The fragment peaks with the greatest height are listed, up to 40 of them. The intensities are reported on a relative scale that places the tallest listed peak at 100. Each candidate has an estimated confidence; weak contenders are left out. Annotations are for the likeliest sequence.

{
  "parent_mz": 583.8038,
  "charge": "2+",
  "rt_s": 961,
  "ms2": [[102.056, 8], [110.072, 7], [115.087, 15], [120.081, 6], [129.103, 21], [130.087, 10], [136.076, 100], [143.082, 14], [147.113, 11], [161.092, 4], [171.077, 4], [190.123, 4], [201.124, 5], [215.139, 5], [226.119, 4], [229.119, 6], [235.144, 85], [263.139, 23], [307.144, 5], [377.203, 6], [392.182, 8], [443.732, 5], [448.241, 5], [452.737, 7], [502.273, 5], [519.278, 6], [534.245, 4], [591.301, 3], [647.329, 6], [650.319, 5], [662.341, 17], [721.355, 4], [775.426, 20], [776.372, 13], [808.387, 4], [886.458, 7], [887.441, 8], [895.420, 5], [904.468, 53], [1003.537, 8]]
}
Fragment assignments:
- 147.11: y1
- 307.14: y2
- 591.30: y4
- 662.34: y5
- 775.43: y6
- 904.47: y7
- 452.74: y7²⁺
- 1003.54: y8
- 502.27: y8²⁺
- 263.14: b2
- 392.18: b3
- 129.10: y1-H2O
- 130.09: y1-NH3
- 886.46: y7-H2O
- 887.44: y7-NH3
- 443.73: y7-H2O²⁺
- 235.14: a2
- 201.12: internal-VE-CO
- 229.12: internal-VE
- 102.06: immonium E
- 136.08: immonium Y
Leading candidate: YVEIARQC[Carbamidomethyl]K
Probability correct: 0.99
Formula: C50H83N15O15S
Theoretical neutral mass: 1165.5914 Da
Precursor error: +1.4 ppm
Matched intensity: 78%
Backbone bonds with an ion: 7 of 8
Source protein: Serine/threonine-protein phosphatase 6 catalytic subunit (Ppp6c, Q9CQR6)
Protein positions: 9-17
Taxon: Mus musculus
Precursor neutral mass: 1165.593 Da
Probably co-isolated: AAESSAMAATEK (2+), giving b2 143.08, y3 377.20, y4 448.24, y5 519.28, y6 650.32, y7 721.36, y8 808.39, y9 895.42

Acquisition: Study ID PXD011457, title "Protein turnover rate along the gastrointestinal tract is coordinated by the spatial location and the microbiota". Sample from Mus musculus. Sample details: fraction: SAX fraction pH 11. The digest was prepared with trypsin. Fragmentation was carried out by HCD.